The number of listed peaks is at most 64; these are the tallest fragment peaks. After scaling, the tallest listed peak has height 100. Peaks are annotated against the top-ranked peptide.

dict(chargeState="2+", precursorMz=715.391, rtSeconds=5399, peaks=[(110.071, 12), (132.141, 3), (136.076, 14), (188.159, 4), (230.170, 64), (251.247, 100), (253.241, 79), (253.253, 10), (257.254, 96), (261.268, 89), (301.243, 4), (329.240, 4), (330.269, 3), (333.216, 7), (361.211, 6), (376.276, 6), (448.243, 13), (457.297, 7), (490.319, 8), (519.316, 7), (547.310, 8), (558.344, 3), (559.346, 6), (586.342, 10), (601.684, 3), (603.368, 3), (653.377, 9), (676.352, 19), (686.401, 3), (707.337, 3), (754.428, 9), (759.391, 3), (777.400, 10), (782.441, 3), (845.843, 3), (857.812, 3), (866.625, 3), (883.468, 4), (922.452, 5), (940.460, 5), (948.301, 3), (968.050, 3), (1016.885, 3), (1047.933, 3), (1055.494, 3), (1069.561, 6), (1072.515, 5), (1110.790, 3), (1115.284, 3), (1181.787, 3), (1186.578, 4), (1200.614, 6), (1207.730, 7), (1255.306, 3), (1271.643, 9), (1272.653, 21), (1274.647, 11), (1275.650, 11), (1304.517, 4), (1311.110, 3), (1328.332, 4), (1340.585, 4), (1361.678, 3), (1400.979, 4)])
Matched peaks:
376.276  y1 +K[TMT6plex]
490.319  y2 +N
653.377  y3 +Y
754.428  y4 +T
883.468  y5 +E
1069.561  y7 +SV
361.211  b1 +[TMT6plex]-M
448.243  b2 +S
547.310  b3 +V
676.352  b4 +E
777.400  b5 +T
940.460  b6 +Y
759.391  b5-H2O
922.452  b6-H2O
333.216  a1
519.316  a3
136.076  imm(Y)
230.170  whole tag
Assignment: [TMT6plex]-MSVETYNK[TMT6plex] (prob. 99%)
Calculated monoisotopic mass: 1428.7688 Da
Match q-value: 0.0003

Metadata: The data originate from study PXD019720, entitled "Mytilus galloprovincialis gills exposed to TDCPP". Sampled organism(s): Mytilus galloprovincialis. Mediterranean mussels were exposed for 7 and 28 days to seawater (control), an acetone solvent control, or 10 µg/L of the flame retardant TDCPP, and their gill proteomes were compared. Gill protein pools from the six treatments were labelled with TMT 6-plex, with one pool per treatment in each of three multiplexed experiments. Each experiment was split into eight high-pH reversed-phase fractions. Recorded for this sample: run type: fraction series; material: gills; mixed conditions: control, solvent control (acetone) and TDCPP 10 µg/L at 7 and 28 days; extract: high pH reversed-phase peptide fraction; fraction: fraction 5. Protease: trypsin. These spectra were measured on LTQ Orbitrap Elite.